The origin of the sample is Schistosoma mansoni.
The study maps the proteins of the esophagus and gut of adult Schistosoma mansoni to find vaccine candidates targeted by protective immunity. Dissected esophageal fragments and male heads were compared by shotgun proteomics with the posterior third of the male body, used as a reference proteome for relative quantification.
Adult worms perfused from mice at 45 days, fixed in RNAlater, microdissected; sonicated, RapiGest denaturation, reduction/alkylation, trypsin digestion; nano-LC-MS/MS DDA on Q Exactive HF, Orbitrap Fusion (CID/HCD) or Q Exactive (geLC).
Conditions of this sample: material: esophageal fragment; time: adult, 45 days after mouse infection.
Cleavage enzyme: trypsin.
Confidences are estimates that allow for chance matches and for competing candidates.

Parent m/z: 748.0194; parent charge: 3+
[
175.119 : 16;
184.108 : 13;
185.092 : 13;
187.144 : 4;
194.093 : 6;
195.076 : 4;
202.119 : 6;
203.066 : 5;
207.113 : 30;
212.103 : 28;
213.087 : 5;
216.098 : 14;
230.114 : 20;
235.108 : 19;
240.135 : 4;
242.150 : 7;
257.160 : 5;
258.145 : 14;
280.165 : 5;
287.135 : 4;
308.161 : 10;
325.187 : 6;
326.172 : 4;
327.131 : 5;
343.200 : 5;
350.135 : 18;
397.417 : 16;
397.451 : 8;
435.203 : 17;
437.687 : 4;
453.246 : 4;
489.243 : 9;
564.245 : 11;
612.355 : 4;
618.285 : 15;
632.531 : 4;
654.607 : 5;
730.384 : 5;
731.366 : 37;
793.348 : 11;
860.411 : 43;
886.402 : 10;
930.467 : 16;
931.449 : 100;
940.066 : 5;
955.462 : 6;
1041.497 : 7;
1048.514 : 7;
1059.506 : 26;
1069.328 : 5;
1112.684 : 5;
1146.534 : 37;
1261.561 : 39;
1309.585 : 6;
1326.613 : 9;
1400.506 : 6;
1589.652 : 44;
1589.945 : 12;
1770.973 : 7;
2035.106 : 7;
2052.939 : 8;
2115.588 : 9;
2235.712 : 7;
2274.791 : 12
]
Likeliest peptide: QTLQTNTEYDRVTQEC(cam)QK
Match probability: 90%
Molecular formula: C91H148N28O36S
Share of listed intensity explained: 20%
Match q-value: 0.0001
From protein: Endoplasmic reticulum transmembrane protein (A0A3Q0KTV7)
Species: Schistosoma mansoni
Stretches of unproven order: Q1-T2, T5-E8, Y9-D10, R11-V12, T13-Q14, C16-K18
Labelled peaks:
  435.20 y3
  564.25 y4
  793.35 y6
  1048.51 y8
  1326.61 y10
  886.40 y14^2+
  230.11 b2
  343.20 b3
  257.16 y2-H2O
  258.15 y2-NH3
  1309.59 y10-NH3
  212.10 b2-H2O
  213.09 b2-NH3
  325.19 b3-H2O
  326.17 b3-NH3
  453.25 b4-H2O
  202.12 a2